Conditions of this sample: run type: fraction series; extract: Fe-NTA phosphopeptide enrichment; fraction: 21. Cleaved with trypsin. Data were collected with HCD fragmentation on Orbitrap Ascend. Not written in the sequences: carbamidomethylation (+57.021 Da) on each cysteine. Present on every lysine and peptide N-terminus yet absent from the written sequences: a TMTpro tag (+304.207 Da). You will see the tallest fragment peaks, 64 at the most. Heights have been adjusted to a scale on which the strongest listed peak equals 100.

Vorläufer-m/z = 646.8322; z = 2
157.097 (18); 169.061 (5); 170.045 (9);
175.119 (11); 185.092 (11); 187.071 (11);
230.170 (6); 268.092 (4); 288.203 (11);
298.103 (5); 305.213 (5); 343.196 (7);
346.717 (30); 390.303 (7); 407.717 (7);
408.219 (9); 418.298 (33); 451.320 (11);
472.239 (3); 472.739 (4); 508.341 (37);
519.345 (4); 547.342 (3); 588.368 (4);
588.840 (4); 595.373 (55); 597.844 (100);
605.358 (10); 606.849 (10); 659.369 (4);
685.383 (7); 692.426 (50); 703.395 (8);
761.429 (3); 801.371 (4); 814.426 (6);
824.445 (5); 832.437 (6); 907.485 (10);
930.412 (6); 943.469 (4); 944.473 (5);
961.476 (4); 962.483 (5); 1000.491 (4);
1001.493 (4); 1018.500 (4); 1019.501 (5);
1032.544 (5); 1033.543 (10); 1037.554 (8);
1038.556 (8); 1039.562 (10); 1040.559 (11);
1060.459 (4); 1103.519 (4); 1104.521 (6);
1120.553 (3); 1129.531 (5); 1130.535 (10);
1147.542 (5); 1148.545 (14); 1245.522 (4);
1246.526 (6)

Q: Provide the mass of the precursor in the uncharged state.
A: 1291.650 Da, i.e. (m/z − 1.00728) × 2.

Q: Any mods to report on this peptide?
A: Yes, namely phosphorylation on T5.

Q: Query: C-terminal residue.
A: It is arginine (R).

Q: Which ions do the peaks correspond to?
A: 175.119 is y_1, 288.203 is y_2, 547.342 is b_2, 824.445 is b_4, 761.429 is y_6-H3PO4, 907.485 is b_5-H3PO4, 519.345 is a_2, 597.844 is parent-H3PO4^2, 305.213 is tag ion

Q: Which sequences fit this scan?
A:
  ELYNT[Phospho]IR: fairly high
  EIYNT[Phospho]IR: very low
The I/L forms fit the peaks equally well.